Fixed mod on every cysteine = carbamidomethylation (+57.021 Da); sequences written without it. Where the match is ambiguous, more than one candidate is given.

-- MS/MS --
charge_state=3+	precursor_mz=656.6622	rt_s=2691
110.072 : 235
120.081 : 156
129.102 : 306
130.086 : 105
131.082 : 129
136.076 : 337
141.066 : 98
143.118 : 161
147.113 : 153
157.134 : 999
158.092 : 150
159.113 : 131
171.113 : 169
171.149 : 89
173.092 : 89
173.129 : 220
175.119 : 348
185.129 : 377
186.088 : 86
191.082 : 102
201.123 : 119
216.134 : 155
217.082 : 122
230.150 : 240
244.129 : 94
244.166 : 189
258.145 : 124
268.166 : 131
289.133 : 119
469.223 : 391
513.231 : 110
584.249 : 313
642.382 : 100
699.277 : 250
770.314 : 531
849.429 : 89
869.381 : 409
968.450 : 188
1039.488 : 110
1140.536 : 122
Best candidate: AISESGVALTAVVADDYMR, 0.99
Modifications: none
Molecular formula: C84H138N22O30S
Mass error: -1.1 ppm
Matched intensity: 70%
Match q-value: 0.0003
From protein: Carboxylic ester hydrolase (LOC100050685, A0A9L0SFT5)
Position in protein: 244-262
Taxon: Equus caballus
Observed mass: 1966.965 Da
Peak assignments:
136.076,imm(Y)
143.118,int. VA-CO
157.134,a2
158.092,y1-NH3
171.113,int. VA
173.092,int. TA
173.129,int. IS-CO
175.119,y1
185.129,b2
201.123,int. IS
217.082,int. SE
244.129,int. SGV
244.166,a3
289.133,y2-NH3
469.223,y3
584.249,y4
699.277,y5
770.314,y6
869.381,y7
968.450,y8
1039.488,y9
1140.536,y10

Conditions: Origin (species): Equus caballus. Conditions of this sample: material: synovial fluid; extract: native (no depletion). Digest: trypsin. Acquisition was done on Q Exactive.